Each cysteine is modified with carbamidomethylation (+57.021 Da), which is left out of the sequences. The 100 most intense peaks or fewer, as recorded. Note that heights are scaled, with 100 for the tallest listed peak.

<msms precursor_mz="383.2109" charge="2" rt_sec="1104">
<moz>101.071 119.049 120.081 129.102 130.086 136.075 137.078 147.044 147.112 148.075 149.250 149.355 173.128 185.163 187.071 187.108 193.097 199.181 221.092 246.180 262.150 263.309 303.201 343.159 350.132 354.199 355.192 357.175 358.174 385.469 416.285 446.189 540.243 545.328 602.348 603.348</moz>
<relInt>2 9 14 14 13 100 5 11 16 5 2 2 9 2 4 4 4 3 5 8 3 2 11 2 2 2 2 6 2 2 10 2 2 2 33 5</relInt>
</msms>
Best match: YGEIGVK
ID confidence: 99%
Theoretical neutral mass: 764.4069 Da
Mass error: +0.5 ppm
Bond coverage: 6 of 6
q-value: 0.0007
From protein: Acetyl-CoA carboxylase (DASC09_011690, A0AAV5QGQ6)
Location: 1040-1046
Observed mass: 764.407 Da
Order not fixed by the main ion series: none
Labelled peaks: 136.075 -> imm(Y); 602.348 -> y6+; 147.112 -> y1+; 129.102 -> y1-H2O+; 130.086 -> y1-NH3+; 303.201 -> y3+; 416.285 -> y4+; 246.180 -> y2+; 357.175 -> internal GEIG; 221.092 -> b2+; 603.348 -> y6+ 13C; 137.078 -> imm(Y) 13C; 187.071 -> internal GE; 193.097 -> a2+; 350.132 -> b3+; 545.328 -> y5+

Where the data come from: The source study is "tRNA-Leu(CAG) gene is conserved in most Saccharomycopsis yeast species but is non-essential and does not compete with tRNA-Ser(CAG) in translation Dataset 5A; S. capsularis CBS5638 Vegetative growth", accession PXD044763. Taxonomy: Saccharomycopsis capsularis. Recorded for this sample: strain: CBS5638; material: cells; time: 3 days (vegetative growth); medium: YPD agar. The peptides result from digestion with trypsin. Fragment spectra were generated by HCD and measured on Q Exactive.